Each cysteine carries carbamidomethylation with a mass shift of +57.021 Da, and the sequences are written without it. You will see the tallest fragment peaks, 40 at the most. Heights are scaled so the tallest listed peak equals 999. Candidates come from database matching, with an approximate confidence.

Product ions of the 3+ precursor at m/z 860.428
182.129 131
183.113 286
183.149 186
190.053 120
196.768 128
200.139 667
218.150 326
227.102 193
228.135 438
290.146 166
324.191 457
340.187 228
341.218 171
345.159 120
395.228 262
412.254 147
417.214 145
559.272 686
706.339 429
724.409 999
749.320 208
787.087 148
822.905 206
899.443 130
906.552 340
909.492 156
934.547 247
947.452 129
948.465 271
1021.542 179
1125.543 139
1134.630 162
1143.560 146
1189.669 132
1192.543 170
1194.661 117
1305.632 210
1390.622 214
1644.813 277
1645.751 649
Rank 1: QVLALCSYPELLEDNKFPEDAK
How sure: 90%
Not ruled out: -
Modified residues: only the fixed ones; Elemental formula: C115H179N27O38S; Calculated monoisotopic mass: 2578.2625 Da; Bonds covered: 10 of 21; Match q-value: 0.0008; Measured neutral mass: 2578.262 Da
Peak annotations: 200.139 a2, 218.150 y2, 227.102 int. PE, 228.135 b2, 324.191 b3-17, 340.187 int. PEL, 341.218 b3, 345.159 y6-17(2+), 395.228 b4-17, 412.254 b4, 559.272 y5, 706.339 y6, 822.905 y14(2+), 948.465 y8, 1143.560 b10-18, 1192.543 y10, 1305.632 y11, 1644.813 y14

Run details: The sample derives from Dicentrarchus labrax. Sample details: material: liver; time: 85 days of feeding. Digestion protease: trypsin. Measurements were performed with Q Exactive as the instrument.